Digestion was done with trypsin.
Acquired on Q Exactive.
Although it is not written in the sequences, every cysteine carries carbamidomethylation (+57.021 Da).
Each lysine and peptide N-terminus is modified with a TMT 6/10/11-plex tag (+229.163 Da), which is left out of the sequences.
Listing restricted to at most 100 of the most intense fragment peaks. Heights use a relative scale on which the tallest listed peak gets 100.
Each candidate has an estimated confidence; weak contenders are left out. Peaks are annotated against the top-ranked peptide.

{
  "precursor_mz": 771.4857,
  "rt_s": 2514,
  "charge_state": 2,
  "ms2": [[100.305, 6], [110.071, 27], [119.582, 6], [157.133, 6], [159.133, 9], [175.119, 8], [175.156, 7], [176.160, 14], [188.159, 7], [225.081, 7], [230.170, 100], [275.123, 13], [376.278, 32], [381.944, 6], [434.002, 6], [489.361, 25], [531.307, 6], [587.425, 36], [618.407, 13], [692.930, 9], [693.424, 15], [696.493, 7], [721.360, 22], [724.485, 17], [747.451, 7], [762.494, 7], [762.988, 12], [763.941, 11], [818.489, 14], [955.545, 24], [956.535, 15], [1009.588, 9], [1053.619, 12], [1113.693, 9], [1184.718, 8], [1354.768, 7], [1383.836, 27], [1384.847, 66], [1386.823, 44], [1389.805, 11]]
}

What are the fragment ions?
mz,ion
376.278,y1
489.361,y2
618.407,y3
747.451,y4
818.489,y5
955.545,y6
587.425,b1
724.485,b2
1053.619,b5
696.493,a2
762.494,precursor-H2O++
762.988,precursor-NH3++
110.071,Imm-H
230.170,cleaved tag

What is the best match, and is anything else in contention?
KHAEELK
Probability: 99%